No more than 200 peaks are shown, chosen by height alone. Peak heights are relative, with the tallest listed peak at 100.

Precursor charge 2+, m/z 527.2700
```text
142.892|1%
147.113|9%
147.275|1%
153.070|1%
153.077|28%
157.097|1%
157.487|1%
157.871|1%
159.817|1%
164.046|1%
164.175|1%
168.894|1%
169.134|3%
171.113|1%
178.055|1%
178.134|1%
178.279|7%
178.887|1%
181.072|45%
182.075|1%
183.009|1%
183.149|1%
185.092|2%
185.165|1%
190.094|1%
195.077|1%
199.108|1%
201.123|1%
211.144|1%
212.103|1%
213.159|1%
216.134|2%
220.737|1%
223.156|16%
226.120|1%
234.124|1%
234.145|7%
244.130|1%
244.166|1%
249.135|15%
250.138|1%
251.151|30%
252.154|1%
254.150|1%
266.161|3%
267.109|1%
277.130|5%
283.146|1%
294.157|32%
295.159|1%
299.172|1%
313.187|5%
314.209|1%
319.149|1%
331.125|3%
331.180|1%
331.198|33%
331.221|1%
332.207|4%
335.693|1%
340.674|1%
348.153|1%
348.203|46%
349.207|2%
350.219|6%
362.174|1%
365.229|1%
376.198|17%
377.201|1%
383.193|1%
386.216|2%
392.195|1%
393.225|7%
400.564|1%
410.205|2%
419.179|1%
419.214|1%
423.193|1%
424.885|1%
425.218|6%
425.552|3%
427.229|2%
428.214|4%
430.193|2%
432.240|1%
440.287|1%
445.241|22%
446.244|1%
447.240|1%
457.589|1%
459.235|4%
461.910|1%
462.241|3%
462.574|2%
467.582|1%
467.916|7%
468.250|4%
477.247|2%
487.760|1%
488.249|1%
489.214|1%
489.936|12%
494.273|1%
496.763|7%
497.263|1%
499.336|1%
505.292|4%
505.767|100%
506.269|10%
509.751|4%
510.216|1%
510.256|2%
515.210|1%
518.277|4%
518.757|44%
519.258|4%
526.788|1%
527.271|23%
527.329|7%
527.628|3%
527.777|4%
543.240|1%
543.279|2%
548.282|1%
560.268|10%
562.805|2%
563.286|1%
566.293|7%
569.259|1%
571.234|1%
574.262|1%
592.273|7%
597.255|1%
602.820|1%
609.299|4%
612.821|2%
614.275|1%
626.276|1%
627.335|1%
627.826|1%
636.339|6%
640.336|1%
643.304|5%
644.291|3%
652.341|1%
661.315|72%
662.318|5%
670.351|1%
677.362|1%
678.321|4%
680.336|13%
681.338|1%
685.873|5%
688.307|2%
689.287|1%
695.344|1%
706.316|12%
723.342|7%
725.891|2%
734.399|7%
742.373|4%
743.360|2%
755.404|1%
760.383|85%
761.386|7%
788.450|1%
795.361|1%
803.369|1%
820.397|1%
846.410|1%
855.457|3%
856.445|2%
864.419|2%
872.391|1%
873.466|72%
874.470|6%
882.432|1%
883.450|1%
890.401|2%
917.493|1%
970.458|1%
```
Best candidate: (carb)-HLVTDNPSK (0.90)
Cleavages seen: 8 of 8 | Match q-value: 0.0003 | Protein match: ORC ubiquitin ligase 1 (OBI1, Q5W0B1) | Taxon: Homo sapiens | Measured neutral mass: 1052.525 Da | Order taken from the database: none
Marked peaks: 147.113 is y1+, 234.145 is y2+, 331.198 is y3+, 445.241 is y4+, 560.268 is y5+, 661.315 is y6+, 760.383 is y7+, 873.466 is y8+, 181.072 is b1+, 294.157 is b2+, 393.225 is b3+, 494.273 is b4+, 609.299 is b5+, 723.342 is b6+, 362.174 is b6++, 820.397 is b7+, 216.134 is y2-H2O+, 313.187 is y3-H2O+, 427.229 is y4-H2O+, 428.214 is y4-NH3+, 543.240 is y5-NH3+, 643.304 is y6-H2O+, 644.291 is y6-NH3+, 742.373 is y7-H2O+, 743.360 is y7-NH3+, 855.457 is y8-H2O+, 856.445 is y8-NH3+, 706.316 is b6-NH3+, 803.369 is b7-NH3+, 890.401 is b8-NH3+, 153.077 is a1+, 266.161 is a2+, 365.229 is a3+, 695.344 is a6+, 518.757 is precursor-NH3++, 527.271 is precursor++, 157.097 is int. PS-CO, 185.092 is int. PS, 185.165 is int. LV-CO, 201.123 is int. VT, 212.103 is int. NP, 213.159 is int. LV, 314.209 is int. LVT, 331.125 is int. TDN, 430.193 is int. VTDN, 182.075 is b1+ 13C, 295.159 is b2+ 13C, 446.244 is y4+ 13C, 519.258 is precursor-NH3++ 13C, 527.777 is precursor++ 13C, 662.318 is y6+ 13C, 761.386 is y7+ 13C, 874.470 is y8+ 13C

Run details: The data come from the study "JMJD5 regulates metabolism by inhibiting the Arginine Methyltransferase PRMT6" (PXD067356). Species listed for the study: Homo sapiens and Mus musculus. Conditions of this sample: genotype: JMJD5 wild type. Enzyme: trypsin. Mass spectrometer Orbitrap Fusion Lumos, fragmentation HCD.